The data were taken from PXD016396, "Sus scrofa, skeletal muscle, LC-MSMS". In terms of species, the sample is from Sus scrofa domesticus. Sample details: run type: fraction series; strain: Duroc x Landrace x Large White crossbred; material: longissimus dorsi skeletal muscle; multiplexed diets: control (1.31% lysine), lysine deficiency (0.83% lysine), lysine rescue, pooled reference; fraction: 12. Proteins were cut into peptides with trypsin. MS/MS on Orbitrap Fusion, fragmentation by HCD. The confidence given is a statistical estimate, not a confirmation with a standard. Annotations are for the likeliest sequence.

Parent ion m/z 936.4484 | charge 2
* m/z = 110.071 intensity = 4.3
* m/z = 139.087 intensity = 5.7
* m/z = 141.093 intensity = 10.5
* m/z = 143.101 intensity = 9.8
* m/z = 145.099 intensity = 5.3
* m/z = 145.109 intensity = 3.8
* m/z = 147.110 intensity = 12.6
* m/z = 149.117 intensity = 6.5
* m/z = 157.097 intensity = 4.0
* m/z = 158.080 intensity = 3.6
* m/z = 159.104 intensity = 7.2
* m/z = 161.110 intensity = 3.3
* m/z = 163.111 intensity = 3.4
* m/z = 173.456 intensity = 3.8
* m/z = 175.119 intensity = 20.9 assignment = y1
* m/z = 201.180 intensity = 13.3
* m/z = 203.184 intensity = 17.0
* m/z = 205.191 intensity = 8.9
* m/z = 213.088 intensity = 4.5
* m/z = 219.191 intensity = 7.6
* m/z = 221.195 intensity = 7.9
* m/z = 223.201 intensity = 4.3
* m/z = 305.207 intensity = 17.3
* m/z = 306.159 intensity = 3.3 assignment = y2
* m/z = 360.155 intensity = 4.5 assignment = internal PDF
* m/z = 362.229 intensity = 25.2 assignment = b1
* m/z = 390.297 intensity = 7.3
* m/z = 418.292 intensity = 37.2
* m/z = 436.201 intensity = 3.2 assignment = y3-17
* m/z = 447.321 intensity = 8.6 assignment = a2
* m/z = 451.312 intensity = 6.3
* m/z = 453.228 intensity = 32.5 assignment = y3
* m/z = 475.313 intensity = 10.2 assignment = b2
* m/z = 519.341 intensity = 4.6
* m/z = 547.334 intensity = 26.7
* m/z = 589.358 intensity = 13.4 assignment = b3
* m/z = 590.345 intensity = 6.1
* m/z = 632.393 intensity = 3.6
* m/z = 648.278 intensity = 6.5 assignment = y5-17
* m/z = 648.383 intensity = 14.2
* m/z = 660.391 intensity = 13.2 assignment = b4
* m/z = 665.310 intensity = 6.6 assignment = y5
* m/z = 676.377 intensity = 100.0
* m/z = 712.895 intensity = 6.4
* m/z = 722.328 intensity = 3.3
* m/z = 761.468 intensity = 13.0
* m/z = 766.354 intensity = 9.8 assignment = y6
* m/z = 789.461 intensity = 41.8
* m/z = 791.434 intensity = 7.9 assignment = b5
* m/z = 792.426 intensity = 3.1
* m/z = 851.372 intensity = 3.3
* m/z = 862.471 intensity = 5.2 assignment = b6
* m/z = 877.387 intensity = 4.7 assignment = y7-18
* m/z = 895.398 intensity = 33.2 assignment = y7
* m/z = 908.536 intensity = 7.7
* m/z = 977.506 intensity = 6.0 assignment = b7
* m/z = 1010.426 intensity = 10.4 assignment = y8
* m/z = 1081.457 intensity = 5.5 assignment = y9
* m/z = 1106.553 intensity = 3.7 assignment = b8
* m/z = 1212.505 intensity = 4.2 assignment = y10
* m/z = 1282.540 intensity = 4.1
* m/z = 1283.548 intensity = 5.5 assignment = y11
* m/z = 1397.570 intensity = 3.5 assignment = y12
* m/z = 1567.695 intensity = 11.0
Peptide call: [+304.2054]-GLNAMAN[+0.9840]ETPDFMR
Conf.: firm
Other possibilities: nothing close
PTMs: an iTRAQ 8-plex tag on the N-terminus and deamidation on N7; Monoisotopic mass: 1870.8860 Da; Precursor mass error: -2.0 ppm; Matched intensity: 35%; Bonds covered: 12 of 13; Residues whose order the peaks leave open: P10-D11